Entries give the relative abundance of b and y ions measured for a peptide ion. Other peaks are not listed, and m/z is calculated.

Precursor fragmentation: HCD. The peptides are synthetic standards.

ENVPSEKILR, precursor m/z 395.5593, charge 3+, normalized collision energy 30
175.119: 90 <y1+>
244.093: 50 <b2+>
265.195: 40 <y4++>
288.203: 100 <y2+>
329.716: 20 <y5++>
373.232: 350 <y6++>
401.287: 160 <y3+>
421.758: 1000 <y7++>
471.293: 50 <y8++>
529.382: 190 <y4+>
658.425: 170 <y5+>
745.457: 420 <y6+>
842.509: 90 <y7+>

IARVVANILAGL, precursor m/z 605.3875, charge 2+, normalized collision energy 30
132.102: 190 <y1+>
185.128: 70 <b2+>
189.123: 310 <y2+>
260.160: 210 <y3+>
341.230: 30 <b3+>
362.727: 170 <b7++>
373.245: 70 <y4+>
419.269: 470 <b8++>
440.298: 10 <b4+>
475.811: 120 <b9++>
511.329: 30 <b10++>
539.366: 60 <b5+>
610.404: 50 <b6+>
724.446: 580 <b7+>
837.531: 1000 <b8+>
950.615: 450 <b9+>
1021.652: 150 <b10+>
1078.673: 110 <b11+>

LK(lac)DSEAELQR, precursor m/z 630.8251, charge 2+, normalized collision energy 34
175.119: 158 <y1+>
303.178: 44 <y2+>
314.207: 135 <b2+>
416.262: 86 <y3+>
429.234: 71 <b3+>
516.266: 7 <b4+>
545.304: 64 <y4+>
574.283: 29 <y9++>
616.341: 176 <y5+>
716.346: 3 <b6+>
745.384: 89 <y6+>
832.416: 378 <y7+>
845.389: 4 <b7+>
947.443: 1000 <y8+>
1147.559: 128 <y9+>

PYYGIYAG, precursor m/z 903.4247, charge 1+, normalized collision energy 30
261.123: 740 <b2+>
310.140: 90 <y3+>
424.187: 310 <b3+>
481.208: 1000 <b4+>
594.292: 290 <b5+>
643.309: 30 <y6+>
757.356: 110 <b6+>
828.393: 30 <b7+>

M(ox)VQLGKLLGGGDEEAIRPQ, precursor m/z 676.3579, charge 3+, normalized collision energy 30
147.076: 90 <y1+>
244.129: 560 <y2+>
247.111: 660 <b2+>
292.679: 20 <y5++>
337.189: 20 <b6++>
375.170: 700 <b3+>
393.731: 60 <b7++>
400.230: 730 <y3+>
488.254: 210 <b4+>
507.294: 30 <b10++>
513.314: 620 <y4+>
535.805: 10 <b11++>
545.275: 50 <b5+>
564.768: 20 <y11++>
584.352: 1000 <y5+>
593.318: 100 <b12++>
621.310: 50 <y12++>
657.840: 60 <b13++>
673.370: 110 <b6+>
677.852: 30 <y13++>
713.394: 710 <y6+>
722.361: 40 <b14++>
741.899: 100 <y14++>
757.880: 30 <b15++>
770.410: 610 <y15++>
786.454: 280 <b7+>
826.952: 470 <y16++>
842.437: 350 <y7+>
890.981: 560 <y17++>
892.472: 160 <b17++>
899.538: 130 <b8+>
940.515: 170 <y18++>
940.999: 90 <b18++>
957.464: 150 <y8+>
1013.581: 30 <b10+>
1014.485: 140 <y9+>
1071.506: 210 <y10+>
1128.528: 810 <y11+>
1185.630: 50 <b12+>
1241.612: 210 <y12+>
1314.672: 20 <b13+>
1354.696: 110 <y13+>
1539.812: 20 <y15+>

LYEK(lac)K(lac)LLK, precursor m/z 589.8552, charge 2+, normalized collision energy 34
147.113: 346 <y1+>
260.197: 176 <y2+>
277.155: 290 <b2+>
373.281: 135 <y3+>
406.197: 47 <b3+>
533.313: 40 <y7++>
573.397: 220 <y4+>
606.313: 33 <b4+>
773.513: 329 <y5+>
806.429: 52 <b5+>
902.556: 1000 <y6+>
919.513: 31 <b6+>
1065.619: 473 <y7+>

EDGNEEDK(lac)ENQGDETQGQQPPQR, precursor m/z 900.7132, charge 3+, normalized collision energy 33
175.119: 233 <y1+>
245.077: 37 <b2+>
249.145: 105 <y4++>
400.230: 147 <y3+>
416.141: 36 <b4+>
497.283: 1000 <y4+>
545.184: 64 <b5+>
625.342: 179 <y5+>
753.400: 75 <y6+>
810.422: 500 <y7+>
938.480: 181 <y8+>
1039.528: 94 <y9+>
1168.571: 61 <y10+>
1340.619: 54 <y12+>

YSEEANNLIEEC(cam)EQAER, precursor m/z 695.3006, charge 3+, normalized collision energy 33
175.119: 550 <y1+>
304.162: 122 <y2+>
375.199: 171 <y3+>
503.257: 176 <y4+>
509.188: 77 <b4+>
580.225: 55 <b5+>
632.300: 166 <y5+>
792.331: 309 <y6+>
808.311: 220 <b7+>
921.373: 464 <y7+>
921.395: 464 <b8+>
1050.416: 1000 <y8+>
1163.500: 319 <y9+>
1163.521: 319 <b10+>
1276.584: 49 <y10+>
1780.733: 41 <b15+>

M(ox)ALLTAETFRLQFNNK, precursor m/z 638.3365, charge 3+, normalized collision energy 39
147.113: 410 <y1+>
219.080: 1000 <b2+>
261.156: 340 <y2+>
332.164: 760 <b3+>
375.199: 190 <y3+>
460.259: 30 <y7++>
522.267: 150 <y4+>
584.317: 70 <y9++>
648.838: 60 <y10++>
650.326: 50 <y5+>
684.357: 130 <y11++>
734.881: 190 <y12++>
763.410: 60 <y6+>
791.423: 130 <y13++>
883.483: 40 <y15++>
919.511: 100 <y7+>
1066.579: 210 <y8+>
1150.593: 120 <b10+>
1167.627: 180 <y9+>
1296.670: 140 <y10+>
1367.707: 180 <y11+>
1468.754: 130 <y12+>

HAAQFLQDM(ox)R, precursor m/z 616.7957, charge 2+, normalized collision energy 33
175.119: 170 <y1+>
209.103: 1000 <b2+>
280.140: 120 <b3+>
322.154: 270 <y2+>
408.199: 130 <b4+>
437.181: 30 <y3+>
555.267: 100 <b5+>
565.240: 50 <y4+>
668.352: 80 <b6+>
678.324: 70 <y5+>
796.410: 40 <b7+>
825.392: 120 <y6+>
911.437: 160 <b8+>
953.451: 90 <y7+>
1024.488: 320 <y8+>
1095.525: 130 <y9+>

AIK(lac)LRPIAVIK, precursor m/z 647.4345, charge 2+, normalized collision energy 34
147.113: 507 <y1+>
185.128: 73 <b2+>
260.197: 419 <y2+>
327.719: 25 <b5++>
359.265: 65 <y3+>
376.245: 49 <b6++>
385.245: 103 <b3+>
430.302: 36 <y4+>
432.787: 57 <b7++>
468.305: 210 <b8++>
517.840: 106 <b9++>
555.374: 44 <y9++>
611.916: 28 <y10++>
640.439: 37 <y6+>
654.430: 117 <b5+>
751.482: 42 <b6+>
796.540: 36 <y7+>
864.567: 67 <b7+>
909.624: 102 <y8+>
935.604: 567 <b8+>
1034.672: 1000 <b9+>
1109.740: 156 <y9+>
1147.756: 372 <b10+>

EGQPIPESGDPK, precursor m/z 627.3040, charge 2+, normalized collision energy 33
147.113: 49 <y1+>
187.071: 28 <b2+>
244.166: 420 <y2+>
315.130: 180 <b3+>
359.193: 9 <y3+>
365.174: 41 <y7++>
412.183: 29 <b4+>
416.214: 24 <y4+>
470.243: 20 <y9++>
503.246: 104 <y5+>
525.267: 51 <b5+>
632.289: 27 <y6+>
729.341: 1000 <y7+>
842.425: 56 <y8+>
939.478: 714 <y9+>

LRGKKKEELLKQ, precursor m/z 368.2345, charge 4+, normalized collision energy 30
147.076: 413 <y1+>
270.192: 80 <b2+>
275.171: 507 <y2+>
280.852: 40 <b7+++>
292.206: 67 <b5++>
323.866: 80 <b8+++>
356.253: 147 <b6++>
361.561: 280 <b9+++>
388.255: 347 <y3+>
399.256: 120 <b10+++>
420.774: 120 <b7++>
444.263: 40 <y7++>
455.309: 133 <b4+>
485.296: 573 <b8++>
501.340: 93 <y4+>
541.838: 1000 <b9++>
583.404: 133 <b5+>
598.380: 400 <b10++>
711.499: 53 <b6+>
1082.668: 40 <b9+>

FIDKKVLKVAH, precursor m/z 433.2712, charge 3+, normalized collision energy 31
156.077: 1000 <y1+>
227.114: 150 <y2+>
261.160: 40 <b2+>
284.184: 30 <y5++>
326.182: 90 <y3+>
376.187: 20 <b3+>
397.766: 40 <y7++>
454.277: 120 <y4+>
461.813: 190 <y8++>
486.816: 40 <b8++>
519.327: 300 <y9++>
567.361: 140 <y5+>
666.430: 130 <y6+>
731.445: 60 <b6+>
794.525: 110 <y7+>